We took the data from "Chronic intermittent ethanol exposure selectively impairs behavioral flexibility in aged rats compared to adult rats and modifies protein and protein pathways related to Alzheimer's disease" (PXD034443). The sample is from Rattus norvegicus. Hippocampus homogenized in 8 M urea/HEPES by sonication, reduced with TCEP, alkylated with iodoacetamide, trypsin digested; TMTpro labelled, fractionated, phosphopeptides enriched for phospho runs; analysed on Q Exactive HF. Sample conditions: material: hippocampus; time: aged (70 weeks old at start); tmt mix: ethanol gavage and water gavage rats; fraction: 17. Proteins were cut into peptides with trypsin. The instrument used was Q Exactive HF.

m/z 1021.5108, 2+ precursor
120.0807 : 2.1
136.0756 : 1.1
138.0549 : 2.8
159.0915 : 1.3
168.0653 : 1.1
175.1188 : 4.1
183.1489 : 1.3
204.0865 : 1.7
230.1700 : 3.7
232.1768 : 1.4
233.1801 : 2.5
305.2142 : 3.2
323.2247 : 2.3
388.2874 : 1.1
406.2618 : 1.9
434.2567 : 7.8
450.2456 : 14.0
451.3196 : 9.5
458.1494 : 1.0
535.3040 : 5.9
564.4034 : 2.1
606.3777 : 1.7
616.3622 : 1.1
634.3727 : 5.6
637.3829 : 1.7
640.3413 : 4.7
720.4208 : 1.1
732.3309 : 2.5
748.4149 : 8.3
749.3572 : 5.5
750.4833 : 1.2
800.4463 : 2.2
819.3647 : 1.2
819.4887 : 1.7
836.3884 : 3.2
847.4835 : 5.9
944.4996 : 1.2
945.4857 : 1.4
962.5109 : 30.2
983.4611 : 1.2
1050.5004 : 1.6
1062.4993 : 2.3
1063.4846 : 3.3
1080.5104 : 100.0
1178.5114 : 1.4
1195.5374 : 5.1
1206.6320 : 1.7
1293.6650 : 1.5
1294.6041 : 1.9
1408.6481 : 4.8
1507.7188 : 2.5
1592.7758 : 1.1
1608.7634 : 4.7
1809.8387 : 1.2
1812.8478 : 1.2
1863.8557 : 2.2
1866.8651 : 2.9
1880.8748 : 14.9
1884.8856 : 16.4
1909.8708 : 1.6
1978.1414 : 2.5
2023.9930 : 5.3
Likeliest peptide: [TMTpro]-ETVNVDPFSPSDQFR (almost certain)
Modified residues: a TMTpro tag on the N-terminus
Formula: C84[13C]7H137N21[15N]2O30
Monoisotopic mass: 2041.0077 Da
Share of listed intensity explained: 72%
Backbone bonds with an ion: 11 of 14
Source protein: Protein transport protein sec16 (Sec16a, A0A8I5ZTA3)
Protein positions: 481-495
Organism: Rattus norvegicus
Ions assigned: 175.1188 y1 | 450.2456 y3 | 749.3572 y6 | 836.3884 y7 | 983.4611 y8 | 1080.5104 y9 | 1195.5374 y10 | 1294.6041 y11 | 1408.6481 y12 | 1507.7188 y13 | 1608.7634 y14 | 434.2567 b1 | 535.3040 b2 | 634.3727 b3 | 748.4149 b4 | 847.4835 b5 | 962.5109 b6 | 1206.6320 b8 | 1293.6650 b9 | 1592.7758 b12 | 732.3309 y6-NH3 | 819.3647 y7-NH3 | 1062.4993 y9-H2O | 1063.4846 y9-NH3 | 1178.5114 y10-NH3 | 616.3622 b3-H2O | 944.4996 b6-H2O | 945.4857 b6-NH3 | 406.2618 a1 | 606.3777 a3 | 720.4208 a4 | 819.4887 a5 | 120.0807 Imm-F | 305.2142 whole tag